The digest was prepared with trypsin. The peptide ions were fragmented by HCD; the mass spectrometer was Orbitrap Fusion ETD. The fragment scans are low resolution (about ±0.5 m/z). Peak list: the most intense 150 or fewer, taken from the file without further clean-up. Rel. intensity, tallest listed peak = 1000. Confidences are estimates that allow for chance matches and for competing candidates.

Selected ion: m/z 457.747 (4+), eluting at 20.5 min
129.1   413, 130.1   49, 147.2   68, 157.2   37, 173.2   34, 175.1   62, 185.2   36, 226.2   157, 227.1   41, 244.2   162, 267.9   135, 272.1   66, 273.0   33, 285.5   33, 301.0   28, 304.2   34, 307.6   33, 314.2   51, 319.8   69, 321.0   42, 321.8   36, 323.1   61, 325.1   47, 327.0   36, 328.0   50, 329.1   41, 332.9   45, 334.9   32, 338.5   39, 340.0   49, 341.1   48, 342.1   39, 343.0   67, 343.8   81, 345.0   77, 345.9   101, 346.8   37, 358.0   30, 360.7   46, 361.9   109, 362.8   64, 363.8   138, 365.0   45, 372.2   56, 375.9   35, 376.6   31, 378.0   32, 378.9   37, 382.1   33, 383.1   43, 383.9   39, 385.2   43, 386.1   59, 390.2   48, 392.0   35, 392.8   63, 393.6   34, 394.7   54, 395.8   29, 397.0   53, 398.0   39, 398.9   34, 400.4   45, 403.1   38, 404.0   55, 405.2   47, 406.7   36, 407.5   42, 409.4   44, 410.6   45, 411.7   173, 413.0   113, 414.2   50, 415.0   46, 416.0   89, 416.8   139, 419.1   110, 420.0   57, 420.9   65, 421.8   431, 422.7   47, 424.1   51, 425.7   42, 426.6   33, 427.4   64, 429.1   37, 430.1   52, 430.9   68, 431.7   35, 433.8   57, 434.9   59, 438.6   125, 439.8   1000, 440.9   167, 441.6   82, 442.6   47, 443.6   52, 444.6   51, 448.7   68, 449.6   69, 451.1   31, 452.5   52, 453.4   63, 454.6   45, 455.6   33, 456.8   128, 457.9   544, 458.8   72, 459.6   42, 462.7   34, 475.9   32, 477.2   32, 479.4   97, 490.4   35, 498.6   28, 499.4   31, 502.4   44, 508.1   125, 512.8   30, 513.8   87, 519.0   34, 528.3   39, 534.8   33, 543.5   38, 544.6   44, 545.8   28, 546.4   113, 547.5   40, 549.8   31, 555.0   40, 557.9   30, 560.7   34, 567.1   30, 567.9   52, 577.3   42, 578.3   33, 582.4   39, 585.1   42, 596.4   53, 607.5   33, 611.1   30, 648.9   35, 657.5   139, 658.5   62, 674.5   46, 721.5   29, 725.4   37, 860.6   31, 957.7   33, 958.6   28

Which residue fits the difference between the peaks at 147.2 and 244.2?
With a residue mass of 97.1, proline (P) matches the gap of 97.0.

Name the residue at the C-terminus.
Lysine [K].

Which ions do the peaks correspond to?
421.8 is y8-H2O++ | 129.1 is y1-H2O | 244.2 is y2 | 226.2 is y2-H2O | 657.5 is y12++ | 438.6 is y12+++ | 546.4 is y5 | 479.4 is y9++ | 513.8 is y14+++ | 147.2 is y1 | 547.5 is y5 isotope | 860.6 is y8

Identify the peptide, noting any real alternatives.
EC[+57.0215]PKVEKPSVQSSKPK (99%)

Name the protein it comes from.
Microtubule-associated protein 6 (Map6, Q7TSJ2), residues 499 to 514.

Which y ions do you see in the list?
y1, y2, y5, y8, y9, y12 and y14.

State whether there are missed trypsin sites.
1, on the C-terminal side of K4.